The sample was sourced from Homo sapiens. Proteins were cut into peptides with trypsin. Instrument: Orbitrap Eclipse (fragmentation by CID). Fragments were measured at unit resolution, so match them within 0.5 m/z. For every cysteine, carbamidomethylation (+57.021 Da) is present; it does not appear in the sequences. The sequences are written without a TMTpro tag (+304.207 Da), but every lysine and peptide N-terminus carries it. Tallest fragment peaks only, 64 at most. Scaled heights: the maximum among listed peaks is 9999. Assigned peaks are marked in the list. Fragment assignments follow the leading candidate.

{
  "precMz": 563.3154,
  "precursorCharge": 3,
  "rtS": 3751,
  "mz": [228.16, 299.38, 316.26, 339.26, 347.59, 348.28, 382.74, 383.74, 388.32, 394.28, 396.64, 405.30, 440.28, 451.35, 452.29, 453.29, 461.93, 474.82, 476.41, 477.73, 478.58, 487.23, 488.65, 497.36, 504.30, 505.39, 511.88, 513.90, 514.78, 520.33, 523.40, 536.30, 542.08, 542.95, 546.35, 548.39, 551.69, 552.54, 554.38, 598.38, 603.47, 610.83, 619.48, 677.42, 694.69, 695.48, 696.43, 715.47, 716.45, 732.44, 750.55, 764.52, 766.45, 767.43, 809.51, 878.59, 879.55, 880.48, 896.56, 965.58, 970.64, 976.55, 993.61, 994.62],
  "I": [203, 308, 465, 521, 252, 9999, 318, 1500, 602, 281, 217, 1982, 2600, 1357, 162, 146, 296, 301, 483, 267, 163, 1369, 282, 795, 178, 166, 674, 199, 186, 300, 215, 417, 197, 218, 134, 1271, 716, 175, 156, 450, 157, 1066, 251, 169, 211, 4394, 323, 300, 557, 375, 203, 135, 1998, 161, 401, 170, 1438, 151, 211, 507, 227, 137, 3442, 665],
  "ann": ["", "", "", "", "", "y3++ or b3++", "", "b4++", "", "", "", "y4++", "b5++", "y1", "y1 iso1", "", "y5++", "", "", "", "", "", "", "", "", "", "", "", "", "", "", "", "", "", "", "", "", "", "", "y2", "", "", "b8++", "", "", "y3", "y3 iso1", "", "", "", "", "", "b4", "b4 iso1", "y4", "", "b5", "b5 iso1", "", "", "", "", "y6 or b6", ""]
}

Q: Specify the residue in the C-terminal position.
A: Residue: lysine (K).

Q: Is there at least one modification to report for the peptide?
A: Yes. Reportable: oxidation on M8.

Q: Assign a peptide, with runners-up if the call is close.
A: DFQALNPM[+15.9949]K [99%]

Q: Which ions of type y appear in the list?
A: y1, y2, y3, y4 and y5.

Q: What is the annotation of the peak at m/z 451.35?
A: The peak at m/z 451.35 is assigned to y1, which represents the last residue (K), charge 1+.